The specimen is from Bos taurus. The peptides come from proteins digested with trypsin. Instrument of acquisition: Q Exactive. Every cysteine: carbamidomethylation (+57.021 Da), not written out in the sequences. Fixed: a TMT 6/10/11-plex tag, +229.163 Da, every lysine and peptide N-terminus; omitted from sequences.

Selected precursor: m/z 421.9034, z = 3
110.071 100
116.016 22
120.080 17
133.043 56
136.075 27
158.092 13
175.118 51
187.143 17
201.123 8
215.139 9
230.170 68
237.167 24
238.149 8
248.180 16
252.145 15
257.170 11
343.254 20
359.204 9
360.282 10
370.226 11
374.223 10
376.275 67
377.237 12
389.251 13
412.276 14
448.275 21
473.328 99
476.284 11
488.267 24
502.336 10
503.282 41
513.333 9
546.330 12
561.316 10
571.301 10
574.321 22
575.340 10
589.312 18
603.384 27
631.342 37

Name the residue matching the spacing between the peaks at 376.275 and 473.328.
The spacing of 97.053 matches proline (P), whose residue mass is 97.053.

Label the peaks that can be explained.
y2 473.328
intact tag 230.170
y1 376.275
Imm-C(cam) 133.043
b2 503.282
b4 631.342
y2++ 237.167
b3 574.321
b1 343.254
a3 546.330

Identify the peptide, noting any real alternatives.
1) LCAGCPK	secure, 99%

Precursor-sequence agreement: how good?
Since the calculated m/z is 421.9033, the error works out to +0.2 ppm.

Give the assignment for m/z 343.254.
The peak at m/z 343.254 comes from b1, that is, the first residue (L), charge 1+.